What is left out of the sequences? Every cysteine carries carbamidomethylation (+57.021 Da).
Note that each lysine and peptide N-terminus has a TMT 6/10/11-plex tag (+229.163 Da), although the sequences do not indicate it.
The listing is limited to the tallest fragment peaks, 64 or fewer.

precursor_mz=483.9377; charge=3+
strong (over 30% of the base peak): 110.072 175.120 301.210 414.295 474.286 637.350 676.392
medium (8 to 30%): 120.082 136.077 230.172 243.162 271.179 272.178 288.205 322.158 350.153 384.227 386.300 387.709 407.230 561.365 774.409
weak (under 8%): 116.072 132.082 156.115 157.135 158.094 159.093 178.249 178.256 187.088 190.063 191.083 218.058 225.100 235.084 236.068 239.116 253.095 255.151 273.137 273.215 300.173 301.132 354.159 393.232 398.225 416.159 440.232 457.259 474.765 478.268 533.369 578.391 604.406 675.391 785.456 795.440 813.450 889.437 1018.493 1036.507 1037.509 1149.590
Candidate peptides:
1. ALFDHYWIR (confidence 99%)
Modified residues: only the fixed ones
Elemental formula: C68[13C]4H101N16[15N]O15
Mass error: +10.0 ppm
Explained intensity: 86%
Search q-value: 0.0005
Protein: TIGR02678 family protein (Dhaf_2034, B8FRF6)
Neutral mass: 1448.791 Da
Order not shown by the fragments: none
Annotation: immonium H 110.072 | b4 676.392 | y4 637.350 | y3 474.286 | b2 414.295 | b1 301.210 | y1 175.120 | immonium Y 136.077 | immonium F 120.082 | b3 561.365 | b5++ 407.230 | y2 288.205 | intact tag 230.172 | y5 774.409 | y2-NH3 271.179 | internal-WI-CO 272.178 | internal-YW 350.153 | a2 386.300 | y5++ 387.709 | internal-YW-CO 322.158 | immonium W 159.093 | internal-HY 301.132 | a1 273.215 | internal-DH 253.095 | y1-NH3 158.094 | y3-NH3 457.259 | b5 813.450 | a3 533.369 | internal-DH-CO 225.100 | b5-H2O 795.440 | internal-HY-CO 273.137 | y6 889.437 | internal-DHY 416.159 | internal-WI 300.173 | b5-H2O++ 398.225 | y7 M+1 1037.509 | y7-H2O 1018.493 | a5 785.456 | y7 1036.507 | y8 1149.590

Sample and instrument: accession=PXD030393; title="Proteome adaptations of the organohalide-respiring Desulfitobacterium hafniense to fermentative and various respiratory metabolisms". organism=Desulfitobacterium hafniense DCB-2. Peptides were produced with trypsin as the protease. Fragmentation by HCD; spectra measured on Orbitrap Fusion Lumos.